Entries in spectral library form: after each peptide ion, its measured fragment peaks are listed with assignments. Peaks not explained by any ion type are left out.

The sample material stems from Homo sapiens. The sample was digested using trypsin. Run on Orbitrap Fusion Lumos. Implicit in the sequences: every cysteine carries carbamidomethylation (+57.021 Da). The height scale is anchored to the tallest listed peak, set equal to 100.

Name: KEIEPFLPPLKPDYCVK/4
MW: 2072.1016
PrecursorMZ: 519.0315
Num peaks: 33
183.149 13 internal LP-CO
195.113 3 internal PP
211.144 8 internal LP
217.134 5 internal PF-CO
242.186 4 internal LK
245.128 6 internal PF
246.181 4 y2
258.145 3 b2
308.197 4 internal LPP
339.240 7 internal PLK
358.213 4 internal PFL
371.229 5 b3
436.292 11 internal PPLK
455.228 6 y7 2+
482.262 6 b4-H2O
500.272 22 b4
536.179 3 internal PDYC
560.297 35 y9 2+
569.275 12 y4
597.324 23 b5
608.823 100 y10 2+
635.248 3 internal PDYCV
648.371 6 internal PPLKPD
665.365 3 y11 2+
716.397 7 a6
726.383 9 b6-H2O
744.392 70 b6
781.354 50 y6
843.441 10 y14-NH3 2+
857.475 12 b7
909.448 12 y7
1022.531 7 y8
1119.584 15 y9
P(correct): 99%

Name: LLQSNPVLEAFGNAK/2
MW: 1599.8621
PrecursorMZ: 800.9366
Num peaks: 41
147.113 3 y1
169.133 4 internal PV-CO
197.129 3 internal PV
198.087 5 internal QS-H2O
199.180 24 a2
216.097 9 internal QS
218.149 3 y2
227.174 13 b2
242.149 9 internal LQ
310.212 3 internal PVL
311.172 5 internal NPV
312.130 7 internal QSN-H2O
315.167 3 y3-NH3
329.181 5 internal LQS
330.141 7 internal QSN
332.193 3 y3
355.234 11 b3
389.213 13 y4
398.201 3 internal SNPV
424.255 3 b4-H2O
439.256 3 internal PVLE
442.263 3 b4
443.222 3 internal LQSN
510.290 5 internal PVLEA
523.289 6 y10 2+
536.283 16 y5
538.298 3 b5-H2O
539.288 4 b5-NH3
607.319 23 y6
657.357 4 internal PVLEAF
678.849 6 y13-H2O 2+
735.410 3 b7-NH3
736.363 21 y7
849.445 26 y8
948.517 9 y9
1028.536 5 y10-NH3
1045.566 100 y10
1159.607 16 y11
1246.640 32 y12
1357.659 5 y13-NH3
1374.696 7 y13
P(correct): 99%